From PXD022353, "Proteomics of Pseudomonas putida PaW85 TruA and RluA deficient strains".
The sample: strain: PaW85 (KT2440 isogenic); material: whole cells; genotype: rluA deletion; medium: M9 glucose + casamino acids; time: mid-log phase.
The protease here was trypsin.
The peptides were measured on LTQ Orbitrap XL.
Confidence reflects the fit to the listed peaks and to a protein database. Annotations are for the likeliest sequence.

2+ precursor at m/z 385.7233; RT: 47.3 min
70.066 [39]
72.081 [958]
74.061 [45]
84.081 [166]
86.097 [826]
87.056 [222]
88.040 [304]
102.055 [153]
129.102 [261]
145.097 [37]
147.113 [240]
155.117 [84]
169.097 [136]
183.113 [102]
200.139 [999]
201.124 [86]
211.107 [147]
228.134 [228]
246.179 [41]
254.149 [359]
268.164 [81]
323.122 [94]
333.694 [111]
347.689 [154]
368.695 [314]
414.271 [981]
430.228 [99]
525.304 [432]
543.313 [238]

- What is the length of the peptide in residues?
  Residues: 7.

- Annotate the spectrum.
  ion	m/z
imm P	70.066
imm V	72.081
imm K-NH3	84.081
imm L/I	86.097
a1	87.056
imm E	102.055
y1-H2O	129.102
y1	147.113
internal-PA	169.097
a2	200.139
b2-NH3	211.107
b2	228.134
y2	246.179
internal-PAV	268.164
y4	414.271
y5-H2O	525.304
y5	543.313

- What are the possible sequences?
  {"NLEPAVK": 0.95}

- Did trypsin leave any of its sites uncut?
  No missed cleavages.